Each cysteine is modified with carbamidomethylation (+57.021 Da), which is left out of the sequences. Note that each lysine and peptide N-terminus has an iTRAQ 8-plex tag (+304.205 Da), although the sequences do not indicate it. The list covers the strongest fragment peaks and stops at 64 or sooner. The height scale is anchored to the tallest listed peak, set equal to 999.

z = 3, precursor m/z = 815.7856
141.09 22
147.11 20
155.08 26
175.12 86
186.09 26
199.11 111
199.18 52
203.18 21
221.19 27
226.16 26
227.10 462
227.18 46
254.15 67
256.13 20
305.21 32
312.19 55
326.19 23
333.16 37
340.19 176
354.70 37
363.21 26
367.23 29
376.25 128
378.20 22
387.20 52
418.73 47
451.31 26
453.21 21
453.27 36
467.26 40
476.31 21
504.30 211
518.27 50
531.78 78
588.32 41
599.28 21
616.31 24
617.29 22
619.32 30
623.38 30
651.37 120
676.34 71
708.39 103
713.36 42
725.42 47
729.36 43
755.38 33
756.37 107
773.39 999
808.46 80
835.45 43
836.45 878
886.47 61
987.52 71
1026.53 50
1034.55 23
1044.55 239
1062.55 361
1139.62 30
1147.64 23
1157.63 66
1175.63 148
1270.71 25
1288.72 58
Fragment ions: y1 +R 175.12, y5 518.27, y6 +T 619.32, y7 +G 676.34, y8 +P 773.39, y8^2 387.20, y9 +I 886.47, y10 +T 987.52, y11 +G 1044.55, y12 +L 1157.63, y13 +L 1270.71, b1 +A 376.25, b2 +Q 504.30, b3 +F 651.37, b4 +G 708.39, b5 +Q 836.45, b7 +PE 1062.55, b8 +I 1175.63, b9 +L 1288.72, y8-H2O 755.38, y8-NH3 756.37, y8-H2O^2 378.20, y11-H2O 1026.53, y12-H2O 1139.62, a2 476.31, a3 623.38, a5 808.46, a7 1034.55, a8 1147.64, int(PG) 155.08, int(GQ) 186.09, int(PE-CO) 199.11, int(IL-CO) 199.18, int(PE) 227.10, int(IL) 227.18, int(PGT) 256.13, int(TIP) 312.19, int(QFG) 333.16, int(PEI) 340.19, int(PEIL) 453.27
Peptide call: AQFGQPEILLGTIPGTGGTQR (99%)
Modified residues: only the fixed ones
Formula: C101[13C]7H177N30[15N]O33
Error: +0.8 ppm
Matched intensity: 86%
Bond coverage: 16 of 20
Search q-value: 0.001
Observed mass: 2444.335 Da

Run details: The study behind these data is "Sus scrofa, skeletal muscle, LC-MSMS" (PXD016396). The sample analysed here came from Sus scrofa domesticus. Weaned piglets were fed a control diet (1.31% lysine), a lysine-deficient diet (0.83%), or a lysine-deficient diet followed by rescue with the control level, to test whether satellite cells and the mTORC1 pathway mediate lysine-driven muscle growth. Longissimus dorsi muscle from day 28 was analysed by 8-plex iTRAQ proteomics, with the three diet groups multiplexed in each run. Sample conditions: run type: fraction series; strain: Duroc x Landrace x Large White crossbred; material: longissimus dorsi skeletal muscle; multiplexed diets: control (1.31% lysine), lysine deficiency (0.83% lysine), lysine rescue, pooled reference; fraction: 12. The sample was digested using trypsin. Fragmentation was carried out by HCD, with Orbitrap Fusion as the instrument.